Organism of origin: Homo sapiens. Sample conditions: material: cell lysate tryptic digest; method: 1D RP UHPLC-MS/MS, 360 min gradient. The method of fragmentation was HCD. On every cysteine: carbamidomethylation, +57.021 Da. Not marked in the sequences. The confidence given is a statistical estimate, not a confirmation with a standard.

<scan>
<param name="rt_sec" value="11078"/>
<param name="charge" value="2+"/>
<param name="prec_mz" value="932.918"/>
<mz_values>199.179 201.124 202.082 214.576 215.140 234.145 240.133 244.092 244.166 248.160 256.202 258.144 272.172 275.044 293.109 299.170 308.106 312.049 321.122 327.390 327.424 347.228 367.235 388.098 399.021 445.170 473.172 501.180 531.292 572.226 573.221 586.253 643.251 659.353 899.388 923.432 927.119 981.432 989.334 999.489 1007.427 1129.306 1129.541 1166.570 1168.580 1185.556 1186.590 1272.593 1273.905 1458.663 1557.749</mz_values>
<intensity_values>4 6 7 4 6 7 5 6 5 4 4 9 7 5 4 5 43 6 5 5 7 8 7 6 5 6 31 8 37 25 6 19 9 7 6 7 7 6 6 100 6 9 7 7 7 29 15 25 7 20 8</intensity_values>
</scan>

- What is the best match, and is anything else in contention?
  FCVGESWPQDQPWTK, 99%

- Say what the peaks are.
  244.092 int. QD
248.160 y2
308.106 b2
531.292 y4
659.353 y5
999.489 y8
1185.556 y9
1272.593 y10
1458.663 y12
1557.749 y13

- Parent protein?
  Interferon regulatory factor 3 (IRF3, Q14653), residues 346 to 360.

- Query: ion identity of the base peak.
  mz=999.489; ion=y8; description=the last 8 residues (PQDQPWTK), charge 1+

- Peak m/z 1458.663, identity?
  You are looking at y12 at m/z 1458.663, which corresponds to the last 12 residues (GESWPQDQPWTK), charge 1+.

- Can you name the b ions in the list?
  b2.